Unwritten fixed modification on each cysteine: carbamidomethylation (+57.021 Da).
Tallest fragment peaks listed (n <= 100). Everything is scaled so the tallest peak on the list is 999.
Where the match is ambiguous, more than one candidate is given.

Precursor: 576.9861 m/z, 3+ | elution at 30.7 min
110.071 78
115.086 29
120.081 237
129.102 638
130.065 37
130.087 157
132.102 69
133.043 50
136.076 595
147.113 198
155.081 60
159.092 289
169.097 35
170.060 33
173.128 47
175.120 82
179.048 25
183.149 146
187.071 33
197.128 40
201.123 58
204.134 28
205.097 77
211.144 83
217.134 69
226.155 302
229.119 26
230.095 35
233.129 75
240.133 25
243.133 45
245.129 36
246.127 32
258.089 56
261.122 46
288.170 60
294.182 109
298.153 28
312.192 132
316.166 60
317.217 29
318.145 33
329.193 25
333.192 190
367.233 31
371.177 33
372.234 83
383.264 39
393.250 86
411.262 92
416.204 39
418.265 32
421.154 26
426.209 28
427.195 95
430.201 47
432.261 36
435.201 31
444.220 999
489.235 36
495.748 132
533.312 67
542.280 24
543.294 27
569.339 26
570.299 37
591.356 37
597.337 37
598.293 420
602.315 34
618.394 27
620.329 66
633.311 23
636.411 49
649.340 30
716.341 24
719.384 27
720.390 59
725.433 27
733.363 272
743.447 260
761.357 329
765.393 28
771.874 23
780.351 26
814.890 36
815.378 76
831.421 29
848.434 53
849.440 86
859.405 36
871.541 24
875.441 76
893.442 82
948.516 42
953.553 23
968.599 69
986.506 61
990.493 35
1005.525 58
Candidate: RATDPGYPKPITVWK
Estimated probability: 0.99
Mods: none
Elemental formula: C81H125N21O21
Theoretical neutral mass: 1727.9359 Da
Bond coverage: 11 of 14
Measured neutral mass: 1727.936 Da
Labelled peaks:
  129.102 y1-H2O+
  130.087 y1-NH3+
  136.076 imm(Y)
  147.113 y1+
  155.081 int. PG
  159.092 imm(W)
  173.128 int. TV-CO
  183.149 int. PI-CO
  201.123 int. TV
  211.144 int. PI
  226.155 int. PK
  233.129 int. YP-CO
  261.122 int. YP
  294.182 int. PIT-H2O
  312.192 int. PIT
  316.166 y2-NH3+
  318.145 int. PGY
  329.193 b3+
  333.192 y2+
  411.262 int. PITV
  426.209 b4-H2O+
  427.195 b4-NH3+
  432.261 y3+
  444.220 b4+
  533.312 y4+
  542.280 b10++
  543.294 int. PGYPK
  570.299 a6+
  597.337 int. PITVW
  598.293 b6+
  636.411 int. PKPITV
  725.433 y6-H2O+
  733.363 a7+
  743.447 y6+
  761.357 b7+
  871.541 y7+
  968.599 y8+
  986.506 b9+

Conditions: Conditions of this sample: run type: standard. Ions fragmented via HCD. These are synthetic peptides, not a digest.